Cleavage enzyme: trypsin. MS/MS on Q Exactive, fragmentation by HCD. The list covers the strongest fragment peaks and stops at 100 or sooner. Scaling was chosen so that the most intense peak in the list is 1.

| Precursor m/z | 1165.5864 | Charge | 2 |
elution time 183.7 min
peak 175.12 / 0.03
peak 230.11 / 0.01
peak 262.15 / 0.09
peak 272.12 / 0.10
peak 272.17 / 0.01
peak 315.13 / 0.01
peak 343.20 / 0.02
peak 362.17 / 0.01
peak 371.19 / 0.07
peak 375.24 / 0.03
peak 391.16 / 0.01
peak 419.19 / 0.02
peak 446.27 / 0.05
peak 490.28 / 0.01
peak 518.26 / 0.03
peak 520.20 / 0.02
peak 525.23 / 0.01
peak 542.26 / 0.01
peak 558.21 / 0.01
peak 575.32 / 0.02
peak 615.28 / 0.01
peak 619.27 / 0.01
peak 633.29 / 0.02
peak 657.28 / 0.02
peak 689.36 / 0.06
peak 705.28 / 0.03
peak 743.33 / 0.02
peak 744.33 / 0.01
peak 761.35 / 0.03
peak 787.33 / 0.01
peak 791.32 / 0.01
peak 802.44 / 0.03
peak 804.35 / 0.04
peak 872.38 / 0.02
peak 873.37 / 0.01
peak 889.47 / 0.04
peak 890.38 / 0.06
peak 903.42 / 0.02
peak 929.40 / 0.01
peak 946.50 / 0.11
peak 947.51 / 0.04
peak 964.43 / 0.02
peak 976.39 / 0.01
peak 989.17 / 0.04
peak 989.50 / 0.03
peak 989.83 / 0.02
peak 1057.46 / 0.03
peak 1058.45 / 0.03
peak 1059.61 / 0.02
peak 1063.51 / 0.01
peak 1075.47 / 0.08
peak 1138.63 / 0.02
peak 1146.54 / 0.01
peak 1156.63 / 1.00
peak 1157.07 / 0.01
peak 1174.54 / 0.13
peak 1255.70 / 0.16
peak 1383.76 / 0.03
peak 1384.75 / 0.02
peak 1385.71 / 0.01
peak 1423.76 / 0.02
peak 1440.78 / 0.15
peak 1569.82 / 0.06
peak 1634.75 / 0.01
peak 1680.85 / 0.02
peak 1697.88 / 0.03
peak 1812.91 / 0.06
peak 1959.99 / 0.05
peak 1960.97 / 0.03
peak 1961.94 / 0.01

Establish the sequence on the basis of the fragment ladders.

The neutral mass of the precursor (m/z 1165.5864, 2+) is 2329.158 Da.

From the C-terminus, the y series, with water plus one proton (19.018) as its origin:
y1 175.12: +156.10 = R
y2 262.15: +87.03 = S
y3 375.24: +113.09 = L/I
y4 446.27: +71.03 = A
y5 575.32: +129.05 = E
y6 689.36: +114.04 = N
y7 802.44: +113.08 = L/I
y8 889.47: +87.03 = S
y9 946.50: +57.03 = G
y11 1156.63: +210.13 = a gap that fits L/I + P (order open)
y12 1255.70: +99.07 = V
y13 1383.76: +128.06 = Q
y14 1440.78: +57.02 = G
y15 1569.82: +129.04 = E
y16 1697.88: +128.06 = Q
y17 1812.91: +115.03 = D
y18 1959.99: +147.08 = F
What is left from the last y ion to MH+: 370.18 = a gap of unknown composition

b ladder, starting at 1.007 for a proton, read from the N-terminus:
b 272.12: +271.11 = a gap that fits D + R (order open)
b 371.19: +99.07 = V
b 518.26: +147.07 = F
b 633.29: +115.03 = D
b 761.35: +128.06 = Q
b 1075.47: +314.12 = a gap that fits Q + W (order open)
b 1174.54: +99.07 = V

That gives <gap 271.11>VFDQEGQV<gap 210.13>GSLNEALSR; these steps do not settle the rest. L stands for leucine or isoleucine, which have the same mass.

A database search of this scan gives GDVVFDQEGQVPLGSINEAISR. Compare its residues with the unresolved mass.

271.11: GDV, 271.117 by calculation
210.13: PL, 210.137 by calculation
Calculated mass 2329.155 Da; observed 2329.158 Da.

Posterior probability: 99%
Interpreted peaks: 1156.63 (y11), 1255.70 (y12), 1440.78 (y14), 1174.54 (b11), 946.50 (y9), 272.12 (b3), 262.15 (y2), 1075.47 (b10), 371.19 (b4), 689.36 (y6), 1569.82 (y15), 1812.91 (y17), 446.27 (y4), 1959.99 (y18), 889.47 (y8), 375.24 (y3), 1697.88 (y16), 761.35 (b7), 802.44 (y7), 1383.76 (y13), 175.12 (y1), 518.26 (b5), 1057.46 (b10-18), 1058.45 (b10-17), 520.20 (int. FDQE), 1138.63 (y11-18), 343.20 (a4), 633.29 (b6), 575.32 (y5), 743.33 (b7-18), 872.38 (b8-18), 1423.76 (y14-17), 1680.85 (y16-17), 873.37 (b8-17), 315.13 (int. QEG), 615.28 (b6-18), 744.33 (b7-17), 929.40 (b9-18), 362.17 (int. VFD), 1146.54 (a11), 1157.07 (precursor-17^2)